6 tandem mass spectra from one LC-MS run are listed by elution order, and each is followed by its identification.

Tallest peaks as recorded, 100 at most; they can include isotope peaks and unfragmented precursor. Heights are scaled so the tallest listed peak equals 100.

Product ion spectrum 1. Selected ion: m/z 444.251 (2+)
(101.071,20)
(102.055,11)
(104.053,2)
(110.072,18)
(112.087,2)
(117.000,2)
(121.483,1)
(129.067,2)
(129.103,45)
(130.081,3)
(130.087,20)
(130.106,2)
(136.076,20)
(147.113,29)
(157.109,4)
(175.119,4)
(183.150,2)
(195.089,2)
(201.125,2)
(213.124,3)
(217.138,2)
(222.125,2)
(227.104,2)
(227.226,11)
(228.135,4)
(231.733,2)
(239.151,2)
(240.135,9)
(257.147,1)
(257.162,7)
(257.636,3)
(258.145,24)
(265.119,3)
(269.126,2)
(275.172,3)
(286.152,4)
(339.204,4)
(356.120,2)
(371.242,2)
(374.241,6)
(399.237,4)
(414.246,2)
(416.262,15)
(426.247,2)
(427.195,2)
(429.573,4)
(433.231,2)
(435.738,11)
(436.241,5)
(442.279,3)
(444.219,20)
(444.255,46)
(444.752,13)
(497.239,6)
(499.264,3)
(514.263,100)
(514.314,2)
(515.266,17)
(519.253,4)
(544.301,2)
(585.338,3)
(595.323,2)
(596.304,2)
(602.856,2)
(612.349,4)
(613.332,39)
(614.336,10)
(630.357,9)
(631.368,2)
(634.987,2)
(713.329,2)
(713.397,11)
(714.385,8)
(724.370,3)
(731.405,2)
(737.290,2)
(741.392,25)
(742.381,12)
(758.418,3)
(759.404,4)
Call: RELDVQK
Match confidence: 0.99
Interpreted peaks: 147.11: y1, 275.17: y2, 374.24: y3, 286.15: b2, 399.24: b3, 514.26: b4, 257.64: b4++, 613.33: b5, 741.39: b6, 129.10: y1-H2O, 130.09: y1-NH3, 257.16: y2-H2O, 258.15: y2-NH3, 269.13: b2-NH3, 497.24: b4-NH3, 595.32: b5-H2O, 596.30: b5-NH3, 724.37: b6-NH3, 371.24: a3, 585.34: a5, 713.40: a6, 435.74: parent-NH3++, 444.26: parent++, 228.14: internal VQ, 101.07: Q immonium, 102.06: E immonium, 112.09: R-NH3 immonium, 130.11: y1-H2O 13C, 436.24: parent-NH3++ 13C, 515.27: b4 13C, 614.34: b5 13C

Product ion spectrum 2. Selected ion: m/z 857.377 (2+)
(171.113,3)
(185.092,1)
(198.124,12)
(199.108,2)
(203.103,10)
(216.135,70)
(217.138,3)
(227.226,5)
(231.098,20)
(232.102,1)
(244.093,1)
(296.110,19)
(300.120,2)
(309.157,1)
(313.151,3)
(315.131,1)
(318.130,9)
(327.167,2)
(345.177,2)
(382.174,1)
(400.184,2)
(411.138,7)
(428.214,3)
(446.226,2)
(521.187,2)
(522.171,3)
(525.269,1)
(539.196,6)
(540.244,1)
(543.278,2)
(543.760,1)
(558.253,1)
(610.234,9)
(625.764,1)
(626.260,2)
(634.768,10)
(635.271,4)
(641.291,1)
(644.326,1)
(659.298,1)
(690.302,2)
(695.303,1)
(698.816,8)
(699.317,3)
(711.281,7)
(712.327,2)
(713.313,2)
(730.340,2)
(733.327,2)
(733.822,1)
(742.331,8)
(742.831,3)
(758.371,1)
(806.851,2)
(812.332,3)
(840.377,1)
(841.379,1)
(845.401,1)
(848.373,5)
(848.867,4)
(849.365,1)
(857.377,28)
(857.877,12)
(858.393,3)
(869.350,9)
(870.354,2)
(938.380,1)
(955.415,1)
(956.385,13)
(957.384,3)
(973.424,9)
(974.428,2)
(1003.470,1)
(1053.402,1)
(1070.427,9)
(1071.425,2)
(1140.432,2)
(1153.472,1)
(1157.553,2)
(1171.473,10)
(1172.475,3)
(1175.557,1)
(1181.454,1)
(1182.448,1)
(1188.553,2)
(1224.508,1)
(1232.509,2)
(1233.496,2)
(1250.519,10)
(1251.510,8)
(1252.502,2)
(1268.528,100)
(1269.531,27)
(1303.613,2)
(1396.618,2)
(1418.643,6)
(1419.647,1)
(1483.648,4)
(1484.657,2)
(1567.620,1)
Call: TESKPTNSGTTAQDC[+45.9877]K
Match confidence: 0.90
Interpreted peaks: 296.11: y2, 411.14: y3, 539.20: y4, 610.23: y5, 711.28: y6, 812.33: y7, 869.35: y8, 956.39: y9, 1070.43: y10, 1171.47: y11, 1268.53: y12, 634.77: y12++, 1396.62: y13, 698.82: y13++, 1483.65: y14, 742.33: y14++, 806.85: y15++, 231.10: b2, 318.13: b3, 446.23: b4, 543.28: b5, 644.33: b6, 758.37: b7, 845.40: b8, 1003.47: b10, 1175.56: b12, 1303.61: b13, 1418.64: b14, 521.19: y4-H2O, 522.17: y4-NH3, 938.38: y9-H2O, 1053.40: y10-NH3, 1153.47: y11-H2O, 1250.52: y12-H2O, 625.76: y12-H2O++, 626.26: y12-NH3++, 690.30: y13-NH3++, 733.33: y14-H2O++, 300.12: b3-H2O, 428.21: b4-H2O, 525.27: b5-H2O, 543.76: b11-H2O++, 1157.55: b12-H2O, 203.10: a2, 848.37: parent-H2O++, 857.38: parent++, 171.11: internal PT-CO, 198.12: internal SK-H2O, 199.11: internal PT, 216.14: internal SK, 244.09: internal QD, 313.15: internal PTN, 315.13: internal AQD, 327.17: internal ESK-H2O, 345.18: internal ESK, 400.18: internal PTNS, 558.25: internal PTNSGT, 217.14: internal SK 13C, 232.10: b2 13C, 635.27: y12++ 13C, 699.32: y13++ 13C, 742.83: y14++ 13C, 857.88: parent++ 13C, 870.35: y8 13C, 957.38: y9 13C, 1071.43: y10 13C, 1172.48: y11 13C, 1269.53: y12 13C, 1419.65: b14 13C, 1484.66: y14 13C

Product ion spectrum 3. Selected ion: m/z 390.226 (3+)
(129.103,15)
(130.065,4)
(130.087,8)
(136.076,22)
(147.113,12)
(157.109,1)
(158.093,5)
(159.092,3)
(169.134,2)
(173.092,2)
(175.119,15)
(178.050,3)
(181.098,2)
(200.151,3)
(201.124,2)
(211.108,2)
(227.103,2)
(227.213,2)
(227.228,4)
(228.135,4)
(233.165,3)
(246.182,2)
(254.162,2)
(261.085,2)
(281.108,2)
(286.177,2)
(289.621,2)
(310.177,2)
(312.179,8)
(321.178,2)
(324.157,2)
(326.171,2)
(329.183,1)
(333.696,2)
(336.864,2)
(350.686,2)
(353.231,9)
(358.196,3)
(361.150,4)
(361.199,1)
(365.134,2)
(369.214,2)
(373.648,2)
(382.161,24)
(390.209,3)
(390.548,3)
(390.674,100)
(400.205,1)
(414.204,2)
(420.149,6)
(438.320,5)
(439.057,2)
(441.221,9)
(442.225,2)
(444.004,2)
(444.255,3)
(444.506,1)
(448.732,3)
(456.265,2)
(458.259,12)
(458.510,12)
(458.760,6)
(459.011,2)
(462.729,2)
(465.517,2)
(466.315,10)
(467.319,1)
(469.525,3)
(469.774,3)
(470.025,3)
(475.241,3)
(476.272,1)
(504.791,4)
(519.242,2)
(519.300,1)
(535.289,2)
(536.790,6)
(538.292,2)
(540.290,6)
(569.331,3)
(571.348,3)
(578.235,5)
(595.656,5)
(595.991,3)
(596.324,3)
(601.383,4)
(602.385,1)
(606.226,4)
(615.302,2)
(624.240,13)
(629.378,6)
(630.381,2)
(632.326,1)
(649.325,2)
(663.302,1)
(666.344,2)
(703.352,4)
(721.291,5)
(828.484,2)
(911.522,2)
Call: RPVLYVEHR
Match confidence: 0.99
Interpreted peaks: 175.12: y1, 312.18: y2, 441.22: y3, 540.29: y4, 703.35: y5, 458.26: y7++, 254.16: b2, 353.23: b3, 466.32: b4, 629.38: b5, 157.11: y1-H2O, 158.09: y1-NH3, 438.32: a4, 601.38: a5, 136.08: Y immonium, 442.23: y3 13C, 458.76: y7++ 13C, 467.32: b4 13C, 602.39: a5 13C, 630.38: b5 13C

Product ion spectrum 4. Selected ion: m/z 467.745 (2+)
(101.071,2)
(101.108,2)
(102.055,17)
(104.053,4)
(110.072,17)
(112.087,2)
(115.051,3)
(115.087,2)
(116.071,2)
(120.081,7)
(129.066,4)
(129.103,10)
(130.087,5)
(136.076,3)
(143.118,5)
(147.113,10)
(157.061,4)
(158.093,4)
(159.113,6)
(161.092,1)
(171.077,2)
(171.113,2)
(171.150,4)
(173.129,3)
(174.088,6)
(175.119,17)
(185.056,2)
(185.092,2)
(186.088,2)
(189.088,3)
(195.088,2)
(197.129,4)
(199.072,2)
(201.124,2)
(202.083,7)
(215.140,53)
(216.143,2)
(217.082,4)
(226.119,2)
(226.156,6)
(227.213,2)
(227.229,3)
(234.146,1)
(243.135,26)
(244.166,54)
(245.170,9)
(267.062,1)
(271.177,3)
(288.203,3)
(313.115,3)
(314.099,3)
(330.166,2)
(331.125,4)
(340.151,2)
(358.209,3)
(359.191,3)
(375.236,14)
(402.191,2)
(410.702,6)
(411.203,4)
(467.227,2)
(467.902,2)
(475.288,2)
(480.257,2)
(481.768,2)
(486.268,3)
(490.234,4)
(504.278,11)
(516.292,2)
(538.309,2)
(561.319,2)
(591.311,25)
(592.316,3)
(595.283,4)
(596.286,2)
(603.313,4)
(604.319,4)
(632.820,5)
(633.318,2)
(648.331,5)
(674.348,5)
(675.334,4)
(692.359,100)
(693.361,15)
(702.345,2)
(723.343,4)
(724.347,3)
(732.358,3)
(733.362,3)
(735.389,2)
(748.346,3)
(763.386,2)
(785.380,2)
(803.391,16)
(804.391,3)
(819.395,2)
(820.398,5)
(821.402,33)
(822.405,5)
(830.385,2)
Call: LETSESLR
Match confidence: 0.99
Interpreted peaks: 175.12: y1, 288.20: y2, 375.24: y3, 504.28: y4, 591.31: y5, 692.36: y6, 821.40: y7, 243.14: b2, 158.09: y1-NH3, 271.18: y2-NH3, 358.21: y3-NH3, 486.27: y4-H2O, 674.35: y6-H2O, 675.33: y6-NH3, 803.39: y7-H2O, 215.14: a2, 161.09: internal TS-CO, 171.08: internal TS-H2O, 173.13: internal SL-CO, 189.09: internal TS, 199.07: internal SE-H2O, 201.12: internal SL, 217.08: internal SE, 330.17: internal ESL, 102.06: E immonium, 112.09: R-NH3 immonium, 216.14: a2 13C, 592.32: y5 13C, 693.36: y6 13C, 804.39: y7-H2O 13C, 822.41: y7 13C
Likely also present: NSELMDPK, 2+, precursor 467.22. Ions: 147.11: y1, 202.08: b2, 244.17: y2, 331.13: b3, 359.19: y3, 490.23: y4, 732.36: y6, 819.40: y7

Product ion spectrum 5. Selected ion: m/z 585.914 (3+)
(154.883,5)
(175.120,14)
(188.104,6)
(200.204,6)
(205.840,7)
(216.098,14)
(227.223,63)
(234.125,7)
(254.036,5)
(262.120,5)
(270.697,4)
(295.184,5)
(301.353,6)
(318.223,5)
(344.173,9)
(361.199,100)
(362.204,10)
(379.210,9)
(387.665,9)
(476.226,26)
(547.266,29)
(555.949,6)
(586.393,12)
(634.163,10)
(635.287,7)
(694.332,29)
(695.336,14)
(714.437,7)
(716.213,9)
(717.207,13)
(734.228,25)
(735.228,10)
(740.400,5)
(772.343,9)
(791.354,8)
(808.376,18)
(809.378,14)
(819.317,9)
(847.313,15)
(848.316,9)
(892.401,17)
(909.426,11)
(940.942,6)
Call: QLHC[+45.9877]C[+45.9877]GITNFADWR
Match confidence: 0.90
Interpreted peaks: 175.12: y1, 361.20: y2, 476.23: y3, 547.27: y4, 694.33: y5, 808.38: y6, 909.43: y7, 379.21: b3, 734.23: b6, 847.31: b7, 344.17: y2-NH3, 791.35: y6-NH3, 892.40: y7-NH3, 716.21: b6-H2O, 717.21: b6-NH3, 819.32: a7, 188.10: internal TN-CO, 216.10: internal TN, 234.13: internal NF-CO, 262.12: internal NF, 362.20: y2 13C, 695.34: y5 13C, 735.23: b6 13C, 809.38: y6 13C, 848.32: b7 13C

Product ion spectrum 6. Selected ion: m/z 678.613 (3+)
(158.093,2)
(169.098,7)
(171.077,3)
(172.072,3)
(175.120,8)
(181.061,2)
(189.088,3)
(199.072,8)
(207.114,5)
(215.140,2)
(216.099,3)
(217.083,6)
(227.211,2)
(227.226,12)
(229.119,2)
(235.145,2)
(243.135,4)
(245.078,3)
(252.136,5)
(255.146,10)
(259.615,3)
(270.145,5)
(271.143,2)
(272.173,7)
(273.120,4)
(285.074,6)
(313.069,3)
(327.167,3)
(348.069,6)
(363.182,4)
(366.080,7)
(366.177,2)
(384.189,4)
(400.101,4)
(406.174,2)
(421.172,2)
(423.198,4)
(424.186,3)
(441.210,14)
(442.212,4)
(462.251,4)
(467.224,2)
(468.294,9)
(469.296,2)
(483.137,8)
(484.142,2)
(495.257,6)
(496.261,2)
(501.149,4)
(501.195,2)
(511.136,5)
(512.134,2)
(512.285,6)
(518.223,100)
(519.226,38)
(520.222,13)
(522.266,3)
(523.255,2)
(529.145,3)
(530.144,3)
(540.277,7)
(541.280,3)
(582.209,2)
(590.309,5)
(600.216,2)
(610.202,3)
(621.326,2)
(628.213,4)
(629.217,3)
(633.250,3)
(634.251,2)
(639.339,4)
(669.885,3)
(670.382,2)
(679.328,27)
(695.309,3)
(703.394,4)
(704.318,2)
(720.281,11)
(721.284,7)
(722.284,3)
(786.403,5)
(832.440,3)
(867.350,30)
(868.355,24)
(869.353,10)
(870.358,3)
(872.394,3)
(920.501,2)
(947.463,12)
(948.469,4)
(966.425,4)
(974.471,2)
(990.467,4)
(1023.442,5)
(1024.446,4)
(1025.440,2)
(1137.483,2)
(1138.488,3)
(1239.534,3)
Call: ESC[+45.9877]YVPATNGVFSDPC[+45.9877]PR
Match confidence: 0.90
Interpreted peaks: 175.12: y1, 272.17: y2, 421.17: y3, 518.22: y4, 259.62: y4++, 633.25: y5, 720.28: y6, 867.35: y7, 966.43: y8, 1023.44: y9, 1137.48: y10, 217.08: b2, 366.08: b3, 529.15: b4, 628.21: b5, 158.09: y1-NH3, 255.15: y2-NH3, 501.20: y4-NH3, 695.31: y13-NH3++, 199.07: b2-H2O, 348.07: b3-H2O, 511.14: b4-H2O, 610.20: b5-H2O, 189.09: a2, 501.15: a4, 600.22: a5, 169.10: internal PA, 172.07: internal NG, 216.10: internal TN, 252.14: internal PAT-H2O, 270.15: internal PAT, 271.14: internal NGV, 273.12: internal TNG, 285.07: internal C[+45.9877]Y-CO, 313.07: internal C[+45.9877]Y, 384.19: internal PATN, 400.10: internal SC[+45.9877]Y, 441.21: internal PATNG, 540.28: internal PATNGV, 442.21: internal PATNG 13C, 519.23: y4 13C, 541.28: internal PATNGV 13C, 629.22: b5 13C, 634.25: y5 13C, 721.28: y6 13C, 722.28: y6 13C2, 868.36: y7 13C, 869.35: y7 13C2, 870.36: y7 13C3, 1024.45: y9 13C, 1025.44: y9 13C2, 1138.49: y10 13C

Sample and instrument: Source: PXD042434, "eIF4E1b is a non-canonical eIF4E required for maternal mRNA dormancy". The sample was prepared from Danio rerio. enzyme=trypsin. The experiment used HCD for fragmentation.